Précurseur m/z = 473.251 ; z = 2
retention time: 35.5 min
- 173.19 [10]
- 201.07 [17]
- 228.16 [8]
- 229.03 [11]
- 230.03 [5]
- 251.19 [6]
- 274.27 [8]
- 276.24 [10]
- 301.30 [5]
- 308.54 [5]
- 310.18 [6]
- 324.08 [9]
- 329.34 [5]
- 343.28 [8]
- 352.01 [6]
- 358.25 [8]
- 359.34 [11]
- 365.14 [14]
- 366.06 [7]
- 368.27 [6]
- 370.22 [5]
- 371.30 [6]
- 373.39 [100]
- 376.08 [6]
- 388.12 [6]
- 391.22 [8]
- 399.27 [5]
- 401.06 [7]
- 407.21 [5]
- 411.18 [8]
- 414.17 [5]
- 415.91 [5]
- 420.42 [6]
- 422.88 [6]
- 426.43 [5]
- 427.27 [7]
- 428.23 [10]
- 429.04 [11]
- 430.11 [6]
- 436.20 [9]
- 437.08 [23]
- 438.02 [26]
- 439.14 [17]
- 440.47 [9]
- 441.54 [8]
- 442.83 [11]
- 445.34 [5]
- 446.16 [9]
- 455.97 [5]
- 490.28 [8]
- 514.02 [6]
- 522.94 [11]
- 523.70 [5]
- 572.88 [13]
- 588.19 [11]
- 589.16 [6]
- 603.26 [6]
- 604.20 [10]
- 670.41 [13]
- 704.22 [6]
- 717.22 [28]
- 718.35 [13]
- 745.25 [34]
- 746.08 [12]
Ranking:
1. LNDLVDTR - 95%
Cleavages seen: 5 of 7 | Protein: Multidrug efflux transport system-membrane subunit (mdtB, A0A140FWF8) | Protein's organism: Pseudomonas putida | Measured neutral mass: 944.487 Da
Peak annotations: 228.16: b2, 276.24: y2, 343.28: b3, 391.22: y3, 490.28: y4, 603.26: y5, 670.41: b6

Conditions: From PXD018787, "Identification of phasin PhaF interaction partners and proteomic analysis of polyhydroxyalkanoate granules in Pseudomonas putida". Sample organism: Pseudomonas putida KT2440. Sample conditions: strain: KT2440; material: PHA granules; medium: M63 nitrogen-limited minimal medium with 15 mM sodium octanoate; time: 24 hours; extract: glycerol gradient granule isolation. Proteins were cut into peptides with trypsin. Precursors were fragmented using CID; instrument: LTQ Orbitrap Velos. Low-resolution MS/MS; allow 0.5 m/z on fragment masses.